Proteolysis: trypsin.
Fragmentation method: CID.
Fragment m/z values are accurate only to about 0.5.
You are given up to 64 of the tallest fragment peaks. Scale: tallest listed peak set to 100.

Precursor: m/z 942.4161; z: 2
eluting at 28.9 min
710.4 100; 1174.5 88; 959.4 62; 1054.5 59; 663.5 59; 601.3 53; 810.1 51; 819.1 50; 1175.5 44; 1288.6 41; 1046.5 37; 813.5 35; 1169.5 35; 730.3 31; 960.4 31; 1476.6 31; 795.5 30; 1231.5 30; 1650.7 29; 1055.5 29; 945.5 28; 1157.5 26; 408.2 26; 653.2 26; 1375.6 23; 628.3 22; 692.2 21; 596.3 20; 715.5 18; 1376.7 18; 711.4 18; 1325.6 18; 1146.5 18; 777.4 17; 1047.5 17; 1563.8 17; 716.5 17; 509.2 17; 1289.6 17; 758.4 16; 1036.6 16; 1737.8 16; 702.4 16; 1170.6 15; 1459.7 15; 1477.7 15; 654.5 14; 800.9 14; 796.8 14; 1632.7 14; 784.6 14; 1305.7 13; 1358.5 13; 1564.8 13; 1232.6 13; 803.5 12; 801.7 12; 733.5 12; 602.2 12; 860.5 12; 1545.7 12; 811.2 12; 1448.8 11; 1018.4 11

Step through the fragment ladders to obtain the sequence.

The precursor, m/z 942.4161 with charge state 2+, has neutral mass 1882.818 Da.

y series | from C-terminus | start H2O + H+ (19.018):
y? 408.2: +389.2 = a gap, not read here
y? 509.2: +101.0 = T
y? 596.3: +87.1 = S
y? 653.2: +56.9 = G
y? 710.4: +57.2 = G
y? 1054.5: +344.1 = a gap, not read here
y? 1169.5: +115.0 = D
y? 1325.6: +156.1 = R
Subtract the last y ion from the whole peptide (MH+): 558.2 = a gap, not read here

We read the b series from the N-terminus, starting from a proton (1.007):
b? 715.5: +714.5 = a gap, not read here
b? 959.4: +243.9 = perhaps D + E, or F + P, or L/I + M, or M(+15.99) + P (order unknown)
b? 1046.5: +87.1 = S
b? 1174.5: +128.0 = K/Q
b? 1231.5: +57.0 = G
b? 1288.6: +57.1 = G
b? 1375.6: +87.0 = S
b? 1476.6: +101.0 = T
b? 1563.8: +87.2 = S
b? 1650.7: +86.9 = S
b? 1737.8: +87.1 = S
Remainder from the last b ion to MH+ minus water: 128.0 = K/Q

Between the cleavages of b 959.4 and y 1054.5, by the precursor mass: 129.1 = E

That gives (558.2 Da)RDES(K/Q)GGSTSSS(K/Q); these steps do not settle the rest.

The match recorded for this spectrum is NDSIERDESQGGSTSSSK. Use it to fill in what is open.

The gap of 558.2 is NDSIE, calculated 558.229.
Whole peptide: calculated 1882.814 Da, measured 1882.818.

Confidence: 99%
Fragment matches: [(408.2, "y4"), (509.2, "y5"), (596.3, "y6"), (653.2, "y7"), (663.5, "y13^2+"), (710.4, "y8"), (711.4, "y8 iso1"), (715.5, "b6"), (784.6, "y15^2+"), (959.4, "b8"), (960.4, "b8 iso1"), (1018.4, "a9"), (1046.5, "b9"), (1047.5, "b9 iso1"), (1054.5, "y11"), (1055.5, "y11 iso1"), (1157.5, "b10-NH3"), (1169.5, "y12"), (1170.6, "y12 iso1"), (1174.5, "b10"), (1175.5, "b10 iso1"), (1231.5, "b11"), (1232.6, "b11 iso1"), (1288.6, "b12"), (1289.6, "b12 iso1"), (1325.6, "y13"), (1358.5, "b13-NH3"), (1375.6, "b13"), (1376.7, "b13 iso1"), (1459.7, "b14-NH3"), (1476.6, "b14"), (1477.7, "b14 iso1"), (1545.7, "b15-H2O"), (1563.8, "b15"), (1564.8, "b15 iso1"), (1632.7, "b16-H2O"), (1650.7, "b16"), (1737.8, "b17")]